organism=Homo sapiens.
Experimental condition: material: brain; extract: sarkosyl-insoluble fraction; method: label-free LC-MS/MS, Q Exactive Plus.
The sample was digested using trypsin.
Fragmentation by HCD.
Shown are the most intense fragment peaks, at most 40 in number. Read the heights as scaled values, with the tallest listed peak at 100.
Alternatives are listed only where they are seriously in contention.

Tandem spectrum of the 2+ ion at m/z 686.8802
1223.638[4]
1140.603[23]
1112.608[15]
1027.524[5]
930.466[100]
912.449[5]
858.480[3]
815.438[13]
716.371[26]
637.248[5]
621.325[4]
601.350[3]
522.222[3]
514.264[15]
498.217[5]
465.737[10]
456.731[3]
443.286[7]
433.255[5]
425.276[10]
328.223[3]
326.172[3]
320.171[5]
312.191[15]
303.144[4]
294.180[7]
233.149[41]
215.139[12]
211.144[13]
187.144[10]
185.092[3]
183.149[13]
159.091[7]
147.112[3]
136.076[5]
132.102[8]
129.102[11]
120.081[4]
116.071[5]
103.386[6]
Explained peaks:
ion	m/z
y1 +I	132.102
y2 +T	233.149
y4 +PL	443.286
b2 +YR	320.171
b3 +I	433.255
b5 +PA	601.350
b6 +D	716.371
b7 +V	815.438
b8 +D	930.466
b8^2+	465.737
b9 +P	1027.524
b9^2+	514.264
b10 +L	1140.603
b11^2+ +T	621.325
y2-H2O	215.139
y3-H2O	328.223
y4-H2O	425.276
b2-NH3	303.144
b8-H2O	912.449
b8-H2O^2+	456.731
b11-H2O	1223.638
a10	1112.608
internal-IP-CO	183.149
internal-IP	211.144
internal-PLT-H2O	294.180
internal-PLT	312.191
internal-DPL	326.172
internal-PADVD	498.217
Y immonium	136.076
Plausible peptides:
1. YRIPADVDPLTI (probable, 90%)
Modifications: none
Molecular formula: C63H101N15O19
Mass error: +4.4 ppm
Matched intensity: 87%
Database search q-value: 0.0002
Source protein: Alpha-crystallin B chain (CRYAB, P02511)
Position in protein: 122-133
Taxon: Homo sapiens
Neutral mass: 1371.746 Da
Cleavage: one end was not made by the enzyme
Residues the ladder does not order: Y1-R2, P4-A5